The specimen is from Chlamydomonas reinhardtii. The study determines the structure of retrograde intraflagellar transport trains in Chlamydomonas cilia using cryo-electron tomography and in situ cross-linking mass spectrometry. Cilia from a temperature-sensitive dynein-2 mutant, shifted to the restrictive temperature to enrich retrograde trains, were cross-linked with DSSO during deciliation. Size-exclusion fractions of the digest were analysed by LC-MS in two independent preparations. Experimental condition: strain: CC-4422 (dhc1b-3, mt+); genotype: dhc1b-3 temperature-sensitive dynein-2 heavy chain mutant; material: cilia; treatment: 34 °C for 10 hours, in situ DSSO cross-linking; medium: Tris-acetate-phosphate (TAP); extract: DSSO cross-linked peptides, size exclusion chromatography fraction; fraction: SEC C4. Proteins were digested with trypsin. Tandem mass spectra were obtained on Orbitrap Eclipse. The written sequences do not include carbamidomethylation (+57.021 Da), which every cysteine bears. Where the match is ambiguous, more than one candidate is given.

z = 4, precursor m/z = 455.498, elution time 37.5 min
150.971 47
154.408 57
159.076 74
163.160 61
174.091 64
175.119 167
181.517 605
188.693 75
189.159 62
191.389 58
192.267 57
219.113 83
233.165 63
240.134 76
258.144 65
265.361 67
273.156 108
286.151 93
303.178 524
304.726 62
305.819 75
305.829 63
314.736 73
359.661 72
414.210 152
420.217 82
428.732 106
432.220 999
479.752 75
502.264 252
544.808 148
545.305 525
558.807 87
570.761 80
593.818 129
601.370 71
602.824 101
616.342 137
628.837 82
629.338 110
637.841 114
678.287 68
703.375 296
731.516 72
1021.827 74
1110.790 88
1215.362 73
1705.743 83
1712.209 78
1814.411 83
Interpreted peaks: 159.076: int SA, 175.119: y1, 219.113: int AF, 240.134: b2-18, 258.144: b2, 273.156: y4(2+), 303.178: y2, 414.210: y3-18, 420.217: b8-17(2+), 428.732: b8(2+), 432.220: y3, 502.264: b9(2+), 545.305: y4, 558.807: b10(2+), 616.342: y5, 628.837: b12-18(2+), 629.338: b12-18(2+)+i, 637.841: b12(2+), 703.375: y6
Proposed peptide: KEGVDKQAFLSALEQR
Estimated confidence: 0.99
PTMs: none
Chemical formula: C79H131N23O26
Intensity explained: 58%
Source protein: Protein kinase domain-containing protein (CHLRE_01g036700v5, A0A2K3E755)
Location: 368-383
Species: Chlamydomonas reinhardtii